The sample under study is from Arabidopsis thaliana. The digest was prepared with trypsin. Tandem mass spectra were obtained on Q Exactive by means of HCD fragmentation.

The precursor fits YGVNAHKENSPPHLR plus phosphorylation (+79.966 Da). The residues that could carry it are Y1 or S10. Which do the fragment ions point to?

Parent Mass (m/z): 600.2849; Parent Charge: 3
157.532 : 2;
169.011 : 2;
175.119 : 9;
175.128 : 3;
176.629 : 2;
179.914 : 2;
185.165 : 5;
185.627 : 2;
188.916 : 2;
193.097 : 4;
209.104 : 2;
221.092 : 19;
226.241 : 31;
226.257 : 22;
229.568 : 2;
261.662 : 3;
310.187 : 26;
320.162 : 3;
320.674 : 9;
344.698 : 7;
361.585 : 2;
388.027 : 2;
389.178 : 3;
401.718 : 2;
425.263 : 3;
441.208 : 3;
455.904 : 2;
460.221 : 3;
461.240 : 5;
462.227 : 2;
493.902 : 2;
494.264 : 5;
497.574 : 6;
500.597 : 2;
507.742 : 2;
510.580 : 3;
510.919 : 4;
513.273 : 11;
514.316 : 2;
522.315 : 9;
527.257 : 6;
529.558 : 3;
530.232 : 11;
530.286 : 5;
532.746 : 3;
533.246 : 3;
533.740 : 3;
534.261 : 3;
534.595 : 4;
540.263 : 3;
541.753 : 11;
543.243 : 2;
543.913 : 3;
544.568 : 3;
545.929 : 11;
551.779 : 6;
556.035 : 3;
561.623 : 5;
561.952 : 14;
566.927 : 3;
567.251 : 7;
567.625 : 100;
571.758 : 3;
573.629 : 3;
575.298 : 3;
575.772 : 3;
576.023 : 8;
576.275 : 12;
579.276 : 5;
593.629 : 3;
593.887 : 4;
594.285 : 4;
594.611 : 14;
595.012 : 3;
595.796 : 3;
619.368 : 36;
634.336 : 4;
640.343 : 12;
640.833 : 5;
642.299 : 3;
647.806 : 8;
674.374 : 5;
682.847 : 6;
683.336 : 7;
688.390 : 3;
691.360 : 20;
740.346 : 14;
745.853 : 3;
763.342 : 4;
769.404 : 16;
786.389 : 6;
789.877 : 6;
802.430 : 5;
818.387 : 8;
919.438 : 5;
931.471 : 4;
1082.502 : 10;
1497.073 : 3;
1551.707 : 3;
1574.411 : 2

The site is S10: YGVNAHKENS(ph)PPHLR. The site that agrees with b(2) at 221.092, y(10)²⁺ at 647.806 and y(12)²⁺ at 740.346 is S10 and not Y1.

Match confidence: almost certain, 99%
Marked peaks: 175.119 is y(1), 425.263 is y(3), 522.315 is y(4), 261.662 is y(4)²⁺, 619.368 is y(5), 310.187 is y(5)²⁺, 579.276 is y(9)²⁺, 647.806 is y(10)²⁺, 740.346 is y(12)²⁺, 493.902 is y(12)³⁺, 789.877 is y(13)²⁺, 818.387 is y(14)²⁺, 545.929 is y(14)³⁺, 221.092 is b(2), 320.162 is b(3), 642.299 is b(6), 688.390 is y(6)-H3PO4, 344.698 is y(6)-H3PO4²⁺, 802.430 is y(7)-H3PO4, 401.718 is y(7)-H3PO4²⁺, 931.471 is y(8)-H3PO4, 530.286 is y(9)-H3PO4²⁺, 634.336 is y(11)-H3PO4²⁺, 691.360 is y(12)-H3PO4²⁺, 769.404 is y(14)-H3PO4²⁺, 1082.502 is b(10)-H3PO4, 541.753 is b(10)-H3PO4²⁺, 193.097 is a(2), 567.625 is precursor-H3PO4³⁺, 594.285 is precursor-H2O³⁺, 594.611 is precursor-NH3³⁺, 209.104 is int AH